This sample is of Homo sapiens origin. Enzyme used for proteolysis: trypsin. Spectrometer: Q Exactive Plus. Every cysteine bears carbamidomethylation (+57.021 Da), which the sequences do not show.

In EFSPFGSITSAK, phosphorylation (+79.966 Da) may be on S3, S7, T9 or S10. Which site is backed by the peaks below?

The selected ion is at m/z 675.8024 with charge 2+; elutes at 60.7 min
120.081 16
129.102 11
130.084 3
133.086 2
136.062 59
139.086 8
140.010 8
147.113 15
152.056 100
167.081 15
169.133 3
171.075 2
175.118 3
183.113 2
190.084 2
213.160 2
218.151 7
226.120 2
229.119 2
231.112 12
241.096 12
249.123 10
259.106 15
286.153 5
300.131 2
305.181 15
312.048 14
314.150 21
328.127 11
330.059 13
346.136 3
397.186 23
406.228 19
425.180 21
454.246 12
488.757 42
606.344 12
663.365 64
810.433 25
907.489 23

The site turns out to be S3: EFS[+79.9663]PFGSITSAK. On the basis of y7+ at 663.365, y8+ at 810.433 and y9+ at 907.489, the site that fits is S3, not S7. y7+ at 663.365, y8+ at 810.433 and y9+ at 907.489 can be explained by S3 but not by T9. The observation of y7+ at 663.365, y8+ at 810.433 and y9+ at 907.489 is consistent with S3 and inconsistent with S10.

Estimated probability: 99%
Peak assignments: 663.365 = y7+, 488.757 = y10-H3PO4++, 810.433 = y8+, 907.489 = y9+, 406.228 = y4+, 120.081 = F immonium, 147.113 = y1+, 305.181 = y3+, 259.106 = b2-H2O+, 606.344 = y6+, 454.246 = y9++, 129.102 = y1-H2O+, 249.123 = a2+, 218.151 = y2+, 346.136 = b3-H3PO4+, 130.084 = y1-NH3+